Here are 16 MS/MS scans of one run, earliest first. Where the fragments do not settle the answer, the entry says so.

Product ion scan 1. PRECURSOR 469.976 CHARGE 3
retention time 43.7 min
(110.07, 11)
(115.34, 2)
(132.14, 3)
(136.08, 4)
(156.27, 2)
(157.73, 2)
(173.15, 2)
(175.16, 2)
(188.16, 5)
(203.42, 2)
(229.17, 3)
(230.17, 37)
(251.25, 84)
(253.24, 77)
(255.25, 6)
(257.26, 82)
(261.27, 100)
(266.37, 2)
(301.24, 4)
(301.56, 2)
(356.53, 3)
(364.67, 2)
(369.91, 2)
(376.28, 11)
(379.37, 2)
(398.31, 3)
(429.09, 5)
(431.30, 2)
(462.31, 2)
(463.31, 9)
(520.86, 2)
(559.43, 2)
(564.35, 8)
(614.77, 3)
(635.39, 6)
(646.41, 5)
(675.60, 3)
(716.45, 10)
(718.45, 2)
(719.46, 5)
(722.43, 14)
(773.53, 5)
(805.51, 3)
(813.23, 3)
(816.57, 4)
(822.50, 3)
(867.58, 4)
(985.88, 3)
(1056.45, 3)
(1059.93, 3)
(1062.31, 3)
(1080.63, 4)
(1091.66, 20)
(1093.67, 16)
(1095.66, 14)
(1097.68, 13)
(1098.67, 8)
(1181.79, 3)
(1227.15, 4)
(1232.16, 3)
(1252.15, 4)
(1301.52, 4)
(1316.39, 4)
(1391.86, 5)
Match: [TMT6plex]-K[TMT6plex]VSATSK[TMT6plex]
P(correct): 90%
Matched peaks:
m/z 376.28: y1
m/z 463.31: y2
m/z 564.35: y3
m/z 635.39: y4
m/z 722.43: y5
m/z 773.53: b3
m/z 559.43: a1
m/z 230.17: intact tag

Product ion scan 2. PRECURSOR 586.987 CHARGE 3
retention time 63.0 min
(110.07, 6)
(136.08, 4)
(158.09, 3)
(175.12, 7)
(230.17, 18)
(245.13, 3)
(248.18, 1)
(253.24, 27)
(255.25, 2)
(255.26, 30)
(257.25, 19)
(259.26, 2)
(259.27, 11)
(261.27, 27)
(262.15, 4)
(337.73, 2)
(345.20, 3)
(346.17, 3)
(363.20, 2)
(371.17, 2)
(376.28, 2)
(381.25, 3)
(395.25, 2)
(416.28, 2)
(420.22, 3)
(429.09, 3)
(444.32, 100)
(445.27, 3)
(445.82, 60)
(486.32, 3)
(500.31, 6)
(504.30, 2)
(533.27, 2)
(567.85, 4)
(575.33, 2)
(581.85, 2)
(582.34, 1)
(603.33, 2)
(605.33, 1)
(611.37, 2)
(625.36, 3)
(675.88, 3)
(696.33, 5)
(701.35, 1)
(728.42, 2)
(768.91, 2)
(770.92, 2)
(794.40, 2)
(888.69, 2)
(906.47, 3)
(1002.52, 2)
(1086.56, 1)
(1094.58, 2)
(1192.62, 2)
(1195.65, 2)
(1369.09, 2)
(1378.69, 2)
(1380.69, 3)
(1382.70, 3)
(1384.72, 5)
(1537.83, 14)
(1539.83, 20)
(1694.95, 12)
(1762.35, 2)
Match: [TMT6plex]-DK[TMT6plex]SPLYSM[Oxidation]TSR
P(correct): 90%
Matched peaks:
m/z 175.12: y1
m/z 262.15: y2
m/z 363.20: y3
m/z 345.20: b1
m/z 395.25: b3++
m/z 500.31: b5++
m/z 581.85: b6++
m/z 625.36: b7++
m/z 158.09: y1-NH3
m/z 245.13: y2-NH3
m/z 346.17: y3-NH3
m/z 533.27: y5-CH4SO
m/z 696.33: y6-CH4SO
m/z 906.47: y8-CH4SO
m/z 136.08: Imm-Y
m/z 230.17: intact tag

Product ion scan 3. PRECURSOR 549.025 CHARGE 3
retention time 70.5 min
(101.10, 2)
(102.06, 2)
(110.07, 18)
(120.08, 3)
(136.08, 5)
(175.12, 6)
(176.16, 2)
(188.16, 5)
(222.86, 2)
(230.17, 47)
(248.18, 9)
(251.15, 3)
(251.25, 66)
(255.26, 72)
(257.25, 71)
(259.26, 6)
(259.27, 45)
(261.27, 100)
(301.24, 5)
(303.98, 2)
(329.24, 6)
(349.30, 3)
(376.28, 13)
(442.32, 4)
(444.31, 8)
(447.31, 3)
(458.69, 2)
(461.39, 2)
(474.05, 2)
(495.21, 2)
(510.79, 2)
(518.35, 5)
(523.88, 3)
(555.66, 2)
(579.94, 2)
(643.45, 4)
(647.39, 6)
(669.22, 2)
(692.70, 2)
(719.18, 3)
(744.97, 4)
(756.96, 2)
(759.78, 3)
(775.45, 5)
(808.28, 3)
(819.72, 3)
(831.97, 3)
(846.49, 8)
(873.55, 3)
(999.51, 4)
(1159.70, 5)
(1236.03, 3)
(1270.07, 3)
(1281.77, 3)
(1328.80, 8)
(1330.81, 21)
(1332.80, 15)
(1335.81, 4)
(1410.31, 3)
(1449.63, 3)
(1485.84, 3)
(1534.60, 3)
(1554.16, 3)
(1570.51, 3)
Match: [TMT6plex]-VLK[TMT6plex]AQEAAK[TMT6plex]
P(correct): 90%
Matched peaks:
m/z 376.28: y1
m/z 447.31: y2
m/z 518.35: y3
m/z 647.39: y4
m/z 775.45: y5
m/z 846.49: y6
m/z 329.24: b1
m/z 442.32: b2
m/z 301.24: a1
m/z 102.06: Imm-E
m/z 230.17: intact tag

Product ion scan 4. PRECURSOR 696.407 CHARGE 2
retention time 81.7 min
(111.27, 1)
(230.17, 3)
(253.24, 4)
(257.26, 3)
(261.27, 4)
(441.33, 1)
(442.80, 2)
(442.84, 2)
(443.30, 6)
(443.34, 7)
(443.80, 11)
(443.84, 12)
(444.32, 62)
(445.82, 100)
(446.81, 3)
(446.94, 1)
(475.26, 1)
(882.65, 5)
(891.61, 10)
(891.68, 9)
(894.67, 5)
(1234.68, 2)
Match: [TMT6plex]-MNLQTAQK[TMT6plex]
P(correct): 60%
Matched peaks:
m/z 475.26: b2
m/z 230.17: intact tag

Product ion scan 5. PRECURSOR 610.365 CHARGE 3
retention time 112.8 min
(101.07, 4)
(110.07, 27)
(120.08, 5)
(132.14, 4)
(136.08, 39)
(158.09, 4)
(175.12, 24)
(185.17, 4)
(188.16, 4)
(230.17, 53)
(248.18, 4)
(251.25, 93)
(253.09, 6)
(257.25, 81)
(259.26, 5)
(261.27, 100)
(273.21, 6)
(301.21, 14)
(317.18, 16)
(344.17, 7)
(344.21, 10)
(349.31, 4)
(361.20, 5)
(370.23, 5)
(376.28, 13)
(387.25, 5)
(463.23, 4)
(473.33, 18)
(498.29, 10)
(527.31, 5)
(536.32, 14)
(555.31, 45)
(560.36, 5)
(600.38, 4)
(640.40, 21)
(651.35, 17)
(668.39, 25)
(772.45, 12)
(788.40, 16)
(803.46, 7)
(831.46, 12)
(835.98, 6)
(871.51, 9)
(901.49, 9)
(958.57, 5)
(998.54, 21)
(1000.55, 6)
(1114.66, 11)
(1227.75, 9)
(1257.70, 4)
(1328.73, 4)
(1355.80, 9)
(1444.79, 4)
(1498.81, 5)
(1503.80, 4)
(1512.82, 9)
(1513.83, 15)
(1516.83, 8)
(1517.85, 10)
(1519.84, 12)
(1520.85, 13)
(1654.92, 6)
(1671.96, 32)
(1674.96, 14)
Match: [TMT6plex]-NAGK[TMT6plex]EVGLQIWR
P(correct): 90%
Matched peaks:
m/z 175.12: y1
m/z 361.20: y2
m/z 772.45: y6
m/z 871.51: y7
m/z 1000.55: y8
m/z 344.21: b1
m/z 958.57: b5
m/z 1114.66: b7
m/z 1227.75: b8
m/z 1355.80: b9
m/z 158.09: y1-NH3
m/z 344.17: y2-NH3
m/z 387.25: a2
m/z 101.07: Imm-Q
m/z 230.17: intact tag

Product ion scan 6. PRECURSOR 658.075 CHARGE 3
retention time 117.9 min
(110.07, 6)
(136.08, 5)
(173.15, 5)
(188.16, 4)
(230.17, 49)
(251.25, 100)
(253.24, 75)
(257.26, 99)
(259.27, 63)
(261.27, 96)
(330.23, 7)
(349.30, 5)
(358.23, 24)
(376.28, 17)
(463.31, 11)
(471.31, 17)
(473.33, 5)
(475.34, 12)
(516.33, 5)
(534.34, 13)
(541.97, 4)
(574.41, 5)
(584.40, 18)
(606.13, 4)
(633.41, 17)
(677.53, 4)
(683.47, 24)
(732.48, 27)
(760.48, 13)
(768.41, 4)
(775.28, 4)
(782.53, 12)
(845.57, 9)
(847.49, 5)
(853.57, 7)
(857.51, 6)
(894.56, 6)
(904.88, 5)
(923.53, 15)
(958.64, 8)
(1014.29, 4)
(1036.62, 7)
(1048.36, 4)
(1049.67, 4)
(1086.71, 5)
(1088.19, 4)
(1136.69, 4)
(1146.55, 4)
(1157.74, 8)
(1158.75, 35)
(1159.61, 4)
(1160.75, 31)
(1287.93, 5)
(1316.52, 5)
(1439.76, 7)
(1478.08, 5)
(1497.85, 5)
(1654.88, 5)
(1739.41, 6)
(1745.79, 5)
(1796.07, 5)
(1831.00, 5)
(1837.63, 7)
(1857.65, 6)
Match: [TMT6plex]-SK[TMT6plex]YVLYGEVVK[TMT6plex]
P(correct): 90%
Matched peaks:
m/z 376.28: y1
m/z 475.34: y2
m/z 574.41: y3
m/z 760.48: y5
m/z 923.53: y6
m/z 1036.62: y7
m/z 1049.67: b5
m/z 1497.85: b9
m/z 516.33: b5-H2O++
m/z 136.08: Imm-Y
m/z 230.17: intact tag

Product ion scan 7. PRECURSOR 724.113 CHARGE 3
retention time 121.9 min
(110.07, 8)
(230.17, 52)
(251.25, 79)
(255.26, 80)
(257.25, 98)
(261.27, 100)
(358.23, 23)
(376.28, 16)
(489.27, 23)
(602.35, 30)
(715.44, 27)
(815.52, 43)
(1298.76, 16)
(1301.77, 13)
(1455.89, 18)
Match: [TMT6plex]-QMILPGEK[TMT6plex]PSALAK[TMT6plex]
P(correct): 90%
Matched peaks:
m/z 376.28: y1
m/z 815.52: y6
m/z 1455.89: y10
m/z 358.23: b1
m/z 489.27: b2
m/z 602.35: b3
m/z 715.44: b4
m/z 230.17: intact tag

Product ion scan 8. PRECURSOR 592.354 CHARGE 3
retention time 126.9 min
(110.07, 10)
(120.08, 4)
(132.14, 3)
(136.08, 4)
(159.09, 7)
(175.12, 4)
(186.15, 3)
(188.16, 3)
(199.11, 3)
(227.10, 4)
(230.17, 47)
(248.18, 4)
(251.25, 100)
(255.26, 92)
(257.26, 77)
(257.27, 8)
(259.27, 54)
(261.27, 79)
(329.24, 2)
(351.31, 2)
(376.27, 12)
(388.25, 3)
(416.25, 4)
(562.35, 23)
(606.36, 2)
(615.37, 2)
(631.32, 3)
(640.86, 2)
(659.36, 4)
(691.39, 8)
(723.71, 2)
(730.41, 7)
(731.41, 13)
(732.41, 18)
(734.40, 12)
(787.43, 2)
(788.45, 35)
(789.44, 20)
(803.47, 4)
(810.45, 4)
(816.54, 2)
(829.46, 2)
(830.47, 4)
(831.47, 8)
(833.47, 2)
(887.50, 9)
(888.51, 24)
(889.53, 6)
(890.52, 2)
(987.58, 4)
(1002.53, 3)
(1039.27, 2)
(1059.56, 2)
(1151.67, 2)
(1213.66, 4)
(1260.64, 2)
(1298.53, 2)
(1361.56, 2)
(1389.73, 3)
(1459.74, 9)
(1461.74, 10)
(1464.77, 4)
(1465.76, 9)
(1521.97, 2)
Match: [TMT6plex]-WK[TMT6plex]DVPEWK[TMT6plex]
P(correct): 90%
Matched peaks:
m/z 376.27: y1
m/z 562.35: y2
m/z 691.39: y3
m/z 788.45: y4
m/z 887.50: y5
m/z 1002.53: y6
m/z 416.25: b1
m/z 388.25: a1
m/z 159.09: Imm-W
m/z 230.17: intact tag

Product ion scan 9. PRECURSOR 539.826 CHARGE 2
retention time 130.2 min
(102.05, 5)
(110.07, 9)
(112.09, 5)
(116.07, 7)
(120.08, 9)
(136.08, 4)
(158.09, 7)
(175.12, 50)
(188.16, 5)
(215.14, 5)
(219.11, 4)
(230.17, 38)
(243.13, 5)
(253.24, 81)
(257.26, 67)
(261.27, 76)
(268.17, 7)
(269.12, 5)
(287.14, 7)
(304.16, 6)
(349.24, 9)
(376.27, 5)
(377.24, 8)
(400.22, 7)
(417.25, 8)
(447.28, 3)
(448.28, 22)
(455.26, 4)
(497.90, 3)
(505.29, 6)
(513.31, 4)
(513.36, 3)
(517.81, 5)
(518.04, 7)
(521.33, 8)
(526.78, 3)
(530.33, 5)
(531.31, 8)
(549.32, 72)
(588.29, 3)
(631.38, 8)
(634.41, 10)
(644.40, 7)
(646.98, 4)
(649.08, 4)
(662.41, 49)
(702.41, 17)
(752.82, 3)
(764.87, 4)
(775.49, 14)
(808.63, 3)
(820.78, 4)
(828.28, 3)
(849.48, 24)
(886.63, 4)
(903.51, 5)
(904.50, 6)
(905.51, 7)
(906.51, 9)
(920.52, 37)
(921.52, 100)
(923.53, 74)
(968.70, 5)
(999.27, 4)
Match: [TMT6plex]-FATLLER
P(correct): 99%
Matched peaks:
m/z 175.12: y1
m/z 304.16: y2
m/z 417.25: y3
m/z 530.33: y4
m/z 631.38: y5
m/z 702.41: y6
m/z 377.24: b1
m/z 448.28: b2
m/z 549.32: b3
m/z 662.41: b4
m/z 775.49: b5
m/z 158.09: y1-NH3
m/z 287.14: y2-NH3
m/z 400.22: y3-NH3
m/z 513.31: y4-NH3
m/z 644.40: b4-H2O
m/z 349.24: a1
m/z 521.33: a3
m/z 634.41: a4
m/z 531.31: precursor-NH3++
m/z 102.05: Imm-E
m/z 112.09: Imm-R-NH3
m/z 120.08: Imm-F
m/z 230.17: intact tag

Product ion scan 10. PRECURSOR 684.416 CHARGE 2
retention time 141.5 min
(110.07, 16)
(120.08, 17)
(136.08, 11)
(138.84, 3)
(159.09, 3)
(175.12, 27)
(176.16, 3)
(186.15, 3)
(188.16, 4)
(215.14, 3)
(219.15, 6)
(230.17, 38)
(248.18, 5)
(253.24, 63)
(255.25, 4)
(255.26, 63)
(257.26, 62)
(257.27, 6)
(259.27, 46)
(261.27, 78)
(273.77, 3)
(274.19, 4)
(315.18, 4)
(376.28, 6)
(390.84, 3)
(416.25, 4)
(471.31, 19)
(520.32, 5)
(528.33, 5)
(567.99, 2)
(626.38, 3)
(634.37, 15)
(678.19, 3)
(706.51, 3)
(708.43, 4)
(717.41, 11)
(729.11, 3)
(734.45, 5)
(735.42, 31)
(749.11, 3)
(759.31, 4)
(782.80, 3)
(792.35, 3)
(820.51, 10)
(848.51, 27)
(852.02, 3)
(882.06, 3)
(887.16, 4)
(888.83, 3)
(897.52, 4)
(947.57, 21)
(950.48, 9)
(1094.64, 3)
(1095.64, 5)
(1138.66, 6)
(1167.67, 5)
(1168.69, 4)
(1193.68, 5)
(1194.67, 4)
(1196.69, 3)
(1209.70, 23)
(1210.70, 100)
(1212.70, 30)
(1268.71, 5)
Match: [Acetyl]-AK[TMT6plex]YTIVFVR
P(correct): 99%
Matched peaks:
m/z 175.12: y1
m/z 274.19: y2
m/z 520.32: y4
m/z 734.45: y6
m/z 897.52: y7
m/z 471.31: b2
m/z 634.37: b3
m/z 735.42: b4
m/z 848.51: b5
m/z 947.57: b6
m/z 1094.64: b7
m/z 717.41: b4-H2O
m/z 416.25: b5-NH3++
m/z 820.51: a5
m/z 120.08: Imm-F
m/z 136.08: Imm-Y
m/z 230.17: intact tag

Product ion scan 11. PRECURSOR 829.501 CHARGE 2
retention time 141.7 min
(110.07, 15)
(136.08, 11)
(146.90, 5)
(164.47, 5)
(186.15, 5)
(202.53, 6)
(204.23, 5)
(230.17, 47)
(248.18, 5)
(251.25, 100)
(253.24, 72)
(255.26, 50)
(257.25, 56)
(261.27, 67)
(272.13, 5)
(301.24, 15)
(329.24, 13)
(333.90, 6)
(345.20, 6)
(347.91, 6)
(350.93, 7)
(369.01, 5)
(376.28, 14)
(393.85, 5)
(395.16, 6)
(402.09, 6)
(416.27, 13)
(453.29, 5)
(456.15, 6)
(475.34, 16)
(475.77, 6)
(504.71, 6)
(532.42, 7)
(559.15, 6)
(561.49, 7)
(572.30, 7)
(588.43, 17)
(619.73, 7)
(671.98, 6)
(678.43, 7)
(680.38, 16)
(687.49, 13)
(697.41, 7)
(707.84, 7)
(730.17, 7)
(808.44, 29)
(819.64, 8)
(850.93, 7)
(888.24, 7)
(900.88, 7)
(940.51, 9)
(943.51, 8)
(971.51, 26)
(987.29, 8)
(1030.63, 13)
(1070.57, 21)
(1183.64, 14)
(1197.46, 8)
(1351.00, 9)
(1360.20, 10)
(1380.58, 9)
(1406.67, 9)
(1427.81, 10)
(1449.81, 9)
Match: [TMT6plex]-VSYTQYVLVK[TMT6plex]
P(correct): 99%
Matched peaks:
m/z 376.28: y1
m/z 475.34: y2
m/z 588.43: y3
m/z 687.49: y4
m/z 329.24: b1
m/z 416.27: b2
m/z 680.38: b4
m/z 808.44: b5
m/z 971.51: b6
m/z 1070.57: b7
m/z 1183.64: b8
m/z 301.24: a1
m/z 943.51: a6
m/z 136.08: Imm-Y
m/z 230.17: intact tag

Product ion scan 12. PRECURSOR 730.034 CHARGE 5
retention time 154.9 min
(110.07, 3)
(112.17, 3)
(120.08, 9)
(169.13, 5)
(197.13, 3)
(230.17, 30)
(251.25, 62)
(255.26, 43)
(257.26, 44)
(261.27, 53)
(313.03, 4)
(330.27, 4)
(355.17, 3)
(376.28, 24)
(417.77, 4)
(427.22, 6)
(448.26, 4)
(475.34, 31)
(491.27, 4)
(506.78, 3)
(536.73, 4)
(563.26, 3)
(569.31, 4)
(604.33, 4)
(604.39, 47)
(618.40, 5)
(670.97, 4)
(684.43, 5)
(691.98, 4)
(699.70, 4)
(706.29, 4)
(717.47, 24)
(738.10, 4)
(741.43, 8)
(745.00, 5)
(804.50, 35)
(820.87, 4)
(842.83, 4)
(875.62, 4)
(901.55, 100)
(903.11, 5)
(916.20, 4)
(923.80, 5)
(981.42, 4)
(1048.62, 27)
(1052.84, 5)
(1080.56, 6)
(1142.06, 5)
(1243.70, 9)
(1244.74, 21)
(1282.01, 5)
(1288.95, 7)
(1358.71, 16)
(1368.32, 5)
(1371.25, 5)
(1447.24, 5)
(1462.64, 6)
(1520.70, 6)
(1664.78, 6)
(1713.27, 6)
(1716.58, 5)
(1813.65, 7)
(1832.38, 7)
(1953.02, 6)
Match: [TMT6plex]-RLQMLSGVEDSK[TMT6plex]LEK[TMT6plex]PVFPSIEVK[TMT6plex]
P(correct): 90%
Matched peaks:
m/z 376.28: y1
m/z 475.34: y2
m/z 604.39: y3
m/z 717.47: y4
m/z 804.50: y5
m/z 901.55: y6
m/z 1048.62: y7
m/z 1244.74: y9
m/z 1243.70: b9
m/z 1358.71: b10
m/z 741.43: b4-NH3
m/z 169.13: int PV-CO
m/z 197.13: int PV
m/z 427.22: int PSIE
m/z 120.08: Imm-F
m/z 230.17: intact tag

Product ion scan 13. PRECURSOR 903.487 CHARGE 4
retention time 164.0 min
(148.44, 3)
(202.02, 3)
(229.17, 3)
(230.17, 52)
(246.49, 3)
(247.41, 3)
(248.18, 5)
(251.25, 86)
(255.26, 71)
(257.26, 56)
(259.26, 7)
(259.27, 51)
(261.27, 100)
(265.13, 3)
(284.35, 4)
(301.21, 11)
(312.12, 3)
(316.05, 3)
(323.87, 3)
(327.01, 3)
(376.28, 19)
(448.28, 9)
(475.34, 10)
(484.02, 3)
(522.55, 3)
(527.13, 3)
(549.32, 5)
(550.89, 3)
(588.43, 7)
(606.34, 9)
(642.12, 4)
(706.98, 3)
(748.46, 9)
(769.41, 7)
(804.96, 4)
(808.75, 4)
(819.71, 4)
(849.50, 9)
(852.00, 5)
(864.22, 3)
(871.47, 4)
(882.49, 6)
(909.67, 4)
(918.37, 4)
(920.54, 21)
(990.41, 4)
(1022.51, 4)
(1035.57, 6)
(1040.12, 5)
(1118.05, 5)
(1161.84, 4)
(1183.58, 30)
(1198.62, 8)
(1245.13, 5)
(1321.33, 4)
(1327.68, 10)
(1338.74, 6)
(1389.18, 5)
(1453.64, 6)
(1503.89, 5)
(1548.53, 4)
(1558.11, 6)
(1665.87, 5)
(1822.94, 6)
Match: [TMT6plex]-AFTGYLGEDK[TMT6plex]EAWK[TMT6plex]EYDATC[Carbamidomethyl]LVK[TMT6plex]
P(correct): 99%
Matched peaks:
m/z 376.28: y1
m/z 475.34: y2
m/z 588.43: y3
m/z 748.46: y4
m/z 849.50: y5
m/z 920.54: y6
m/z 1035.57: y7
m/z 1198.62: y8
m/z 1327.68: y9
m/z 301.21: b1
m/z 448.28: b2
m/z 549.32: b3
m/z 606.34: b4
m/z 769.41: b5
m/z 882.49: b6
m/z 1183.58: b9
m/z 230.17: intact tag

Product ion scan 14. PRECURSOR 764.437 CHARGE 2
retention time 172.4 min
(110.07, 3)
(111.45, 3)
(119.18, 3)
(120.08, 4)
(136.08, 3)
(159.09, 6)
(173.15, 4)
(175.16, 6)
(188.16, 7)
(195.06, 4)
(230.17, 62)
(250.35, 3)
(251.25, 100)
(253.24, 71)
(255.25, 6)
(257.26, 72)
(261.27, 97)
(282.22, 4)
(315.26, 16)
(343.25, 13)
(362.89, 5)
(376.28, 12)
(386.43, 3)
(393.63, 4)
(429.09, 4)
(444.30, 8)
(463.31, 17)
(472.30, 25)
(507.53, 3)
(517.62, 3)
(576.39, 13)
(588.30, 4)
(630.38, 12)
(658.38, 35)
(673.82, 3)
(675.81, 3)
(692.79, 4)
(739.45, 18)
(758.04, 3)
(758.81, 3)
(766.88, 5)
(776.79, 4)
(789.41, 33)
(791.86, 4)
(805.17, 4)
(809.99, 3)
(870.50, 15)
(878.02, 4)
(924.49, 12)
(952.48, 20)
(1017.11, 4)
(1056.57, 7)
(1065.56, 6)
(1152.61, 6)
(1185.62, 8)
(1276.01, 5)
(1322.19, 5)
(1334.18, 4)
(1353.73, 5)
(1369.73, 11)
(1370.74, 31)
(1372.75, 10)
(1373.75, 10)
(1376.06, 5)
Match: [TMT6plex]-LEWMYLSK[TMT6plex]
P(correct): 99%
Matched peaks:
m/z 376.28: y1
m/z 463.31: y2
m/z 576.39: y3
m/z 739.45: y4
m/z 870.50: y5
m/z 1056.57: y6
m/z 1185.62: y7
m/z 343.25: b1
m/z 472.30: b2
m/z 658.38: b3
m/z 789.41: b4
m/z 952.48: b5
m/z 1065.56: b6
m/z 315.26: a1
m/z 444.30: a2
m/z 630.38: a3
m/z 924.49: a5
m/z 136.08: Imm-Y
m/z 159.09: Imm-W
m/z 230.17: intact tag

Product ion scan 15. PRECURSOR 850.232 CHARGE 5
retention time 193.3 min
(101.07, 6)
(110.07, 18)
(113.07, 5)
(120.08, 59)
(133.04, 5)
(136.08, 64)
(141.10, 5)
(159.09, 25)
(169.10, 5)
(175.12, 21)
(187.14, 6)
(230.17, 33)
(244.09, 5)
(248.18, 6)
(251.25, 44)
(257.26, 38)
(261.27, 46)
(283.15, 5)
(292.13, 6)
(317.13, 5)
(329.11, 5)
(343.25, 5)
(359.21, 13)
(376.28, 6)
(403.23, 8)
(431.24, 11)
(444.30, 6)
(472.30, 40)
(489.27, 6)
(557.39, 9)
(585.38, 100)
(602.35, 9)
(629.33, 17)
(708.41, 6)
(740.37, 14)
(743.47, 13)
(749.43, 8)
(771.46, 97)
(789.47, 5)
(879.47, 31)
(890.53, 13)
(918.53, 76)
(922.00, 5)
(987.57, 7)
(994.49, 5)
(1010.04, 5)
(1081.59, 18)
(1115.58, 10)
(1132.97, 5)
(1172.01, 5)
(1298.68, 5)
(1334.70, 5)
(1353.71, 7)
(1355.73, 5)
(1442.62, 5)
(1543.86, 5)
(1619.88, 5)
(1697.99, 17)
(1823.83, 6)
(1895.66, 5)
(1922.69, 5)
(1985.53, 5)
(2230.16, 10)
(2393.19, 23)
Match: [TMT6plex]-ELLWFYQDGC[Carbamidomethyl]SLIYPDK[TMT6plex]FEAYRDHIPEVER
P(correct): 90%
Matched peaks:
m/z 175.12: y1
m/z 403.23: y3
m/z 629.33: y5
m/z 879.47: y7
m/z 2230.16: y16
m/z 1115.58: y16++
m/z 2393.19: y17
m/z 1353.71: y20++
m/z 359.21: b1
m/z 472.30: b2
m/z 585.38: b3
m/z 771.46: b4
m/z 918.53: b5
m/z 1081.59: b6
m/z 431.24: y7-H2O++
m/z 444.30: a2
m/z 557.39: a3
m/z 743.47: a4
m/z 890.53: a5
m/z 244.09: int QD
m/z 292.13: int YQ
m/z 101.07: Imm-Q
m/z 110.07: Imm-H
m/z 120.08: Imm-F
m/z 133.04: Imm-C(cam)
m/z 136.08: Imm-Y
m/z 159.09: Imm-W
m/z 230.17: intact tag

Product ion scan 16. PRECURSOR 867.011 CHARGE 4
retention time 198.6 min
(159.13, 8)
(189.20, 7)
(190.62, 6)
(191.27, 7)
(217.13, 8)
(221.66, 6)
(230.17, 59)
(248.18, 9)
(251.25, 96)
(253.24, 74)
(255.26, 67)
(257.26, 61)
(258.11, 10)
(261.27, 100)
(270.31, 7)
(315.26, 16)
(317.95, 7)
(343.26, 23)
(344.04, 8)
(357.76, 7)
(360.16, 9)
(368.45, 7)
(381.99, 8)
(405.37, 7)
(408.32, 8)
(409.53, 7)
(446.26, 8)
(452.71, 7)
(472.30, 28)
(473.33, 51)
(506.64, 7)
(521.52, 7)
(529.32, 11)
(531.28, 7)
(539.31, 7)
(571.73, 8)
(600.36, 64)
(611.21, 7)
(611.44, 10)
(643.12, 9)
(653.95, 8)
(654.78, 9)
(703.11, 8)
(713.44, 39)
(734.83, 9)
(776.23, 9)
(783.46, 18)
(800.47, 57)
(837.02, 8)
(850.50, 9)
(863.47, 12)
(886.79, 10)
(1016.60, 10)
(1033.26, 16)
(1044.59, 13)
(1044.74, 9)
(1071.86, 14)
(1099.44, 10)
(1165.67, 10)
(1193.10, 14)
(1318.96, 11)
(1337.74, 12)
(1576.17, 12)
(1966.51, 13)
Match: [TMT6plex]-IEQISPFPFDLVK[TMT6plex]EEIQK[TMT6plex]YPK[TMT6plex]
P(correct): 90%
Matched peaks:
m/z 473.33: y2
m/z 343.26: b1
m/z 472.30: b2
m/z 600.36: b3
m/z 713.44: b4
m/z 800.47: b5
m/z 1044.59: b7
m/z 315.26: a1
m/z 1016.60: a7
m/z 360.16: int PFD
m/z 230.17: intact tag

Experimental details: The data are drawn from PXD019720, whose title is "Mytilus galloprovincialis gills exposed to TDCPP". The sample analysed here came from Mytilus galloprovincialis. Experimental condition: run type: fraction series; material: gills; mixed conditions: control, solvent control (acetone) and TDCPP 10 µg/L at 7 and 28 days; extract: high pH reversed-phase peptide fraction; fraction: fraction 7. Digested with trypsin. Instrument of acquisition: LTQ Orbitrap Elite.